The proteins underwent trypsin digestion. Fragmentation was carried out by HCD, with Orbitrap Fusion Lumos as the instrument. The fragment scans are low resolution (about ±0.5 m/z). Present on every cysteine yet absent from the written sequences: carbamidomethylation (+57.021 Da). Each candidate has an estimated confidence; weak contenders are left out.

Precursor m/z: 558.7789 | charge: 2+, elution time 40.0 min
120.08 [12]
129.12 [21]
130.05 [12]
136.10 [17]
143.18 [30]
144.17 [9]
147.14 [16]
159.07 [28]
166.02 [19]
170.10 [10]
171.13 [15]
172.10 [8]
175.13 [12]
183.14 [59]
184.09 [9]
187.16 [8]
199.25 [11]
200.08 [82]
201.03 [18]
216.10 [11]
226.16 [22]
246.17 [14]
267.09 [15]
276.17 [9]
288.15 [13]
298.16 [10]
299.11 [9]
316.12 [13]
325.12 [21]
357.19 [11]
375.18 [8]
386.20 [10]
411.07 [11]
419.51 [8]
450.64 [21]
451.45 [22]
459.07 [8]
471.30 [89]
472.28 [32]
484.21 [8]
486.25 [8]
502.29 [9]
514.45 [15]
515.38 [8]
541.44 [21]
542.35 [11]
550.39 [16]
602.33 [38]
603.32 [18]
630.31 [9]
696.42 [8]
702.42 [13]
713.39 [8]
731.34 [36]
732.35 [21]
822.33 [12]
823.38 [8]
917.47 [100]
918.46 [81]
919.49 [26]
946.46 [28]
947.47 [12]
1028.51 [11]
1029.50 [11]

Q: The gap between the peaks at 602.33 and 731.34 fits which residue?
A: The spacing comes out at 129.01. That corresponds to glutamate (E), residue mass 129.04.

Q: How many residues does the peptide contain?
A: A total of 9 residues.

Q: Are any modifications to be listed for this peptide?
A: No, there is none to report.

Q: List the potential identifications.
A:
  AQWEMPQVK (confidence 99%)

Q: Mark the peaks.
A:
y1-H2O 129.12
y1 147.14
W immonium 159.07
b2-NH3 183.14
b2 200.08
y2 246.17
y3-NH3 or y6-H2O++ 357.19
b3 386.20
y4 471.30
y4 isotope 472.28
y5 602.33
y5 isotope 603.32
y6-H2O 713.39
y6 731.34
y6 isotope 732.35
y7 917.47
y8-NH3 1028.51

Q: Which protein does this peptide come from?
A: Ryanodine receptor 1 (RYR1, P21817), residues 4202 to 4210.